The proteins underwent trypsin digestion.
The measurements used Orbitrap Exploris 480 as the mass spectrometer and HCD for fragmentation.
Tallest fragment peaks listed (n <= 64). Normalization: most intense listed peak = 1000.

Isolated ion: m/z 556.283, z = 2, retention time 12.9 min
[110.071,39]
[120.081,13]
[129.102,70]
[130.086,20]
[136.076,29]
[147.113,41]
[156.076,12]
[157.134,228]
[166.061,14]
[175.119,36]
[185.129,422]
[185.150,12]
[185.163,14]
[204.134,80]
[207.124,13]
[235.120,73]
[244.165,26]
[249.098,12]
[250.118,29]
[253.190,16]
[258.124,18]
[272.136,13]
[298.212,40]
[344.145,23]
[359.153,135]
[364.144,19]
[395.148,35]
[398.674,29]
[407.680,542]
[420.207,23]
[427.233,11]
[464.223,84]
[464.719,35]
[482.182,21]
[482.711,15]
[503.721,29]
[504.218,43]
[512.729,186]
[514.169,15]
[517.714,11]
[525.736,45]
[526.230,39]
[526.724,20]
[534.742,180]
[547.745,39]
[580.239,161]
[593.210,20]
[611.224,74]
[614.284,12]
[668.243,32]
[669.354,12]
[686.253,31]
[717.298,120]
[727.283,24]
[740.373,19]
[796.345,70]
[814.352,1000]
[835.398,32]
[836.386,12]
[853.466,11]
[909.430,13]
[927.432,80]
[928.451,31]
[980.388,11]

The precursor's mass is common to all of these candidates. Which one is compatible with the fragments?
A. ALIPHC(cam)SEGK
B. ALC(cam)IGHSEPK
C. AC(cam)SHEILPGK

Option A: ALIPHC(cam)SEGK.

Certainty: very high, 99%
Explained peaks:
147.113 y1 +K
204.134 y2 +G
420.207 y4 +SE
580.239 y5 +C(cam)
717.298 y6 +H
359.153 y6++
814.352 y7 +P
407.680 y7++
927.432 y8 +I
464.223 y8++
185.129 b2 +AL
298.212 b3 +I
129.102 y1-H2O
130.086 y1-NH3
796.345 y7-H2O
398.674 y7-H2O++
909.430 y8-H2O
157.134 a2
207.124 int. PH-CO
235.120 int. PH
395.148 int. PHC(cam)
482.182 int. PHC(cam)S
514.169 int. HC(cam)SE
611.224 int. PHC(cam)SE
668.243 int. PHC(cam)SEG
110.071 immonium H